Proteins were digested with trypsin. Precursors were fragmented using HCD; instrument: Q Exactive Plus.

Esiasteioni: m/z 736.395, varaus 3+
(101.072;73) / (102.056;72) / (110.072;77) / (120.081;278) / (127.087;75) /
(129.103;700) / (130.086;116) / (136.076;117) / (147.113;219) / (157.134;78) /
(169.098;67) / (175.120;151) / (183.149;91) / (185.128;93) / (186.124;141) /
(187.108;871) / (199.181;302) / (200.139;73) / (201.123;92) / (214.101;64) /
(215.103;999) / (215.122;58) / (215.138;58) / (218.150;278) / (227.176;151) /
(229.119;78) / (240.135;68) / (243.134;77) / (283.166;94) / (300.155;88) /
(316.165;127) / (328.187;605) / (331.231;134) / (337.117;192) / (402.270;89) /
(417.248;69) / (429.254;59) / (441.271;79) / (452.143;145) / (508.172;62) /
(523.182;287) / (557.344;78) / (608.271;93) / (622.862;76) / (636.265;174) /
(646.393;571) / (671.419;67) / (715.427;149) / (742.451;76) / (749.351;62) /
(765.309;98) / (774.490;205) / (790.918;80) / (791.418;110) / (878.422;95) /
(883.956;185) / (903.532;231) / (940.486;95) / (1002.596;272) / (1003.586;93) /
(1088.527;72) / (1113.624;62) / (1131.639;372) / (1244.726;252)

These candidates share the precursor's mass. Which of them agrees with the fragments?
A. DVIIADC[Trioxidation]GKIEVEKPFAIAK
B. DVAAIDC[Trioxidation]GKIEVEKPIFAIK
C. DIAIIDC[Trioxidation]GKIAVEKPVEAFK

Option A.

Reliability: good, 90%
Peak annotations: E immonium at 102.06; F immonium at 120.08; y1-H2O at 129.10; y1-NH3 at 130.09; y1 at 147.11; int. IA-CO at 157.13; int. IA at 185.13; int. GK at 186.12; a2 at 187.11; int. II-CO at 199.18; y2-H2O at 200.14; y2-NH3 at 201.12; b2 at 215.10; int. IE-CO at 215.14; y2 at 218.15; int. II at 227.18; int. EV at 229.12; int. IE at 243.13; int. IAD at 300.16; int. PFA at 316.17; b3 at 328.19; y3 at 331.23; int. C[Trioxidation]GK at 337.12; y4 at 402.27; b4 at 441.27; int. DC[Trioxidation]GK at 452.14; y11^2 at 622.86; y6 at 646.39; y13^2 at 715.43; y7 at 774.49; y14^2 at 790.92; y14^2 iso1 at 791.42; y16^2 at 883.96; y8 at 903.53; y17^2 at 940.49; y9 at 1002.60; y10-H2O at 1113.62; y10 at 1131.64; y11 at 1244.73